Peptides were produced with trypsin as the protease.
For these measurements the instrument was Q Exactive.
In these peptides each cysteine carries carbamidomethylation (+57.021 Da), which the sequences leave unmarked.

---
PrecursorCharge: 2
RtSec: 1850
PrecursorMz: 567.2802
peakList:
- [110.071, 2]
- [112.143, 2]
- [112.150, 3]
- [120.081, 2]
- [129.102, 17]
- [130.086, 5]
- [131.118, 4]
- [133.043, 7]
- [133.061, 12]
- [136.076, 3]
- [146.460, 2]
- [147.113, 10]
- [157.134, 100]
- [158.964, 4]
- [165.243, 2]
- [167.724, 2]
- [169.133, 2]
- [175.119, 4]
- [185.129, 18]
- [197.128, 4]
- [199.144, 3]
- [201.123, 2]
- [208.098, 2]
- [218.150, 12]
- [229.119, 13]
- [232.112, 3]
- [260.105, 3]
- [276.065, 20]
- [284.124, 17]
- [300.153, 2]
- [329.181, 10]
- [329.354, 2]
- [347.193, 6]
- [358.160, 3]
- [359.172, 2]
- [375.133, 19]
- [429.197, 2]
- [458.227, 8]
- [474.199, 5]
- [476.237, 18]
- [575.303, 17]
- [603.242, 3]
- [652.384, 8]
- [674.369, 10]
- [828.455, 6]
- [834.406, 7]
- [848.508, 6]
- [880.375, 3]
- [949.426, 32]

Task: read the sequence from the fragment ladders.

For precursor m/z 567.2802 and charge 2+: neutral mass 1132.546 Da.

y series, C-terminal residue first, counted from water plus a proton (19.018):
y1 147.113: +128.095 = K
y2 218.150: +71.037 = A
y3 347.193: +129.043 = E
y4 476.237: +129.044 = E
y5 575.303: +99.066 = V
y6 674.369: +99.066 = V
y7 834.406: +160.037 = C(+57.02)
y8 949.426: +115.020 = D
From the last y ion to the whole peptide (MH+): 184.13 = possibly A + L/I (order not shown)

b series, N-terminal residue first, counted from a proton (1.007):
b2 185.129: +184.122 = possibly A + L/I (order not shown)
b3 300.153: +115.024 = D

That gives [184.122 Da]DCVVEEAK; these steps do not settle the rest.

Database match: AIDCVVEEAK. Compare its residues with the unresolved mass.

184.122: AI, 184.121 by calculation
Whole peptide: calculated 1132.543 Da, measured 1132.546.

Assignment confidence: secure
Fragment assignments: y1 (147.113) | y2 (218.150) | y3 (347.193) | y4 (476.237) | y5 (575.303) | y6 (674.369) | y7 (834.406) | y8 (949.426) | b2 (185.129) | b3 (300.153) | y1-H2O (129.102) | y1-NH3 (130.086) | y2-NH3 (201.123) | y3-H2O (329.181) | y4-H2O (458.227) | a2 (157.134) | internal VV (199.144) | internal ID (229.119) | internal CV-CO (232.112) | internal CV (260.105) | internal DC (276.065) | internal VEE (358.160) | internal CVV (359.172) | internal DCV (375.133) | internal VEEA (429.197) | internal DCVV (474.199) | immonium C(cam) (133.043)